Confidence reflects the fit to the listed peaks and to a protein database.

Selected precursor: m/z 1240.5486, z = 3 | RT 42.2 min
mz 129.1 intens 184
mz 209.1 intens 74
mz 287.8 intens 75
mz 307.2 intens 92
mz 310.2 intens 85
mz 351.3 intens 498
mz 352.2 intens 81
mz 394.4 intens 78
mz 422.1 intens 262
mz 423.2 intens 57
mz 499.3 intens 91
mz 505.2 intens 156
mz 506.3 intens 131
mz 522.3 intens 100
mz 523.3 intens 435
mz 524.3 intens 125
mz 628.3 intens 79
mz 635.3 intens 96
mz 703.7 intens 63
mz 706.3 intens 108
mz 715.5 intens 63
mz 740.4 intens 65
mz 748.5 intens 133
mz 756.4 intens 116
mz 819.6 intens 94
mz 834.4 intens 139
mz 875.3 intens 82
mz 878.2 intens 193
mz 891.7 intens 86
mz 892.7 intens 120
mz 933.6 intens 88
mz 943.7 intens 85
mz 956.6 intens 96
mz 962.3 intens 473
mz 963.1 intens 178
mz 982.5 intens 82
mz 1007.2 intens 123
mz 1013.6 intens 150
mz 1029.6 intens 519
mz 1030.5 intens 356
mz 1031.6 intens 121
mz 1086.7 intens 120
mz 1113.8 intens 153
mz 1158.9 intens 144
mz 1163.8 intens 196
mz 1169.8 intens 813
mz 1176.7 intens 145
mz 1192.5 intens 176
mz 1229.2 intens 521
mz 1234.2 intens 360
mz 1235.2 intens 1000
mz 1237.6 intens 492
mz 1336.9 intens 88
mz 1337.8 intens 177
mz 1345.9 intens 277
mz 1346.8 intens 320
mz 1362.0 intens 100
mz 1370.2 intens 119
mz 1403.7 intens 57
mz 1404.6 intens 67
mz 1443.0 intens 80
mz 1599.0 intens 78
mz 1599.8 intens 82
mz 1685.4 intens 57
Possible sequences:
1) VNHATPSAAYAHSADRDWYSDNEMPPEALSQGCK at M+1 - 0.40
2) VN[+0.9840]HATPSAAYAHSADRDWYSDNEMPPEALSQGCK - 0.10
3) VNHATPSAAYAHSADRDWYSDN[+0.9840]EMPPEALSQGCK - 0.10
4) other - 0.40
Measured neutral mass: 3718.624 Da (M+1 peak)
Peak annotations (first sequence):
307.2: y3
522.3: y5
635.3: y6
706.3: y7
1029.6: y10
1403.7: y13
1113.8: y19++
1599.0: y29++
351.3: b3
422.1: b4
523.3: b5
1158.9: b21++
1345.9: b24++
1443.0: b26++
962.3: b26+++
129.1: y1-H2O
1336.9: b24-H2O++
394.4: a4
1192.5: a12
505.2: y5-NH3 or b5-H2O
1234.2: p-H2O+++
352.2: b3 iso1
423.2: b4 iso1
524.3: b5 iso1
1030.5: y10 iso1

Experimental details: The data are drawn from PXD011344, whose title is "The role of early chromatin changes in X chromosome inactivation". The sample material stems from Mus musculus. Recorded for this sample: strain: TX1072 female embryonic stem cell line or derived clone; material: embryonic stem cell nuclear extract; extract: anti-FLAG immunoprecipitation, on-bead digest. Enzymatic digestion was performed using trypsin. Precursors were fragmented using HCD; instrument: Orbitrap Fusion. Low-resolution MS/MS; allow 0.5 m/z on fragment masses.